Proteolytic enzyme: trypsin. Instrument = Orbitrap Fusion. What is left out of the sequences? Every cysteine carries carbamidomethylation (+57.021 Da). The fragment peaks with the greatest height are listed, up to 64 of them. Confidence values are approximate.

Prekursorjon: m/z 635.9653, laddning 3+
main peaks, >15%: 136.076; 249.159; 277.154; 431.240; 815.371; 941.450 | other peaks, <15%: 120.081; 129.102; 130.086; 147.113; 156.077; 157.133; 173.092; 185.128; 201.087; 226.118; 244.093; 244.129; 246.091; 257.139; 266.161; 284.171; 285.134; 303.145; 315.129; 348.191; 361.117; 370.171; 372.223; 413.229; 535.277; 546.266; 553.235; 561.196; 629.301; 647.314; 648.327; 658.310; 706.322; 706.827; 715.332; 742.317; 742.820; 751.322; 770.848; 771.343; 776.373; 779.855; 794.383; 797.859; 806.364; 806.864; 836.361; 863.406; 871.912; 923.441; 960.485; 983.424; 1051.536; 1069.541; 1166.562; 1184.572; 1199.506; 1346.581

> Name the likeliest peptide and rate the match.
YLAENMDKFFTDFHK - near certain

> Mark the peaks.
120.08 imm F
129.10 y1-H2O
130.09 y1-NH3
136.08 imm Y
147.11 y1
157.13 int(LA-CO)
173.09 int(AE-CO)
185.13 int(LA)
201.09 int(AE)
244.09 int(EN)
244.13 int(DK)
246.09 int(NM)
249.16 a2
257.14 int(FH-CO)
266.16 y2-H2O
277.15 b2
284.17 y2
285.13 int(FH)
315.13 int(AEN)
348.19 b3
361.12 int(NMD)
413.23 y3-H2O
431.24 y3
535.28 y8++
546.27 y4
629.30 y5-H2O
647.31 y5
658.31 y10++
706.32 y11-H2O++
706.83 y11-H2O++ isotope
715.33 y11++
770.85 y12-H2O++
771.34 y12-NH3++
776.37 y6-H2O
779.86 y12++
794.38 y6
806.36 y13-H2O++
806.86 y13-NH3++
815.37 y13++
863.41 y14-NH3++
871.91 y14++
923.44 y7-H2O
941.45 y7
1051.54 y8-H2O
1069.54 y8
1166.56 y9-H2O
1184.57 y9

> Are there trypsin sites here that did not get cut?
The count is 1, after K8.

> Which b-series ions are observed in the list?
b2 and b3.

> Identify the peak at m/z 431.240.
m/z: 431.240 | Ion: y3 | Description: the last 3 residues (FHK), charge 1+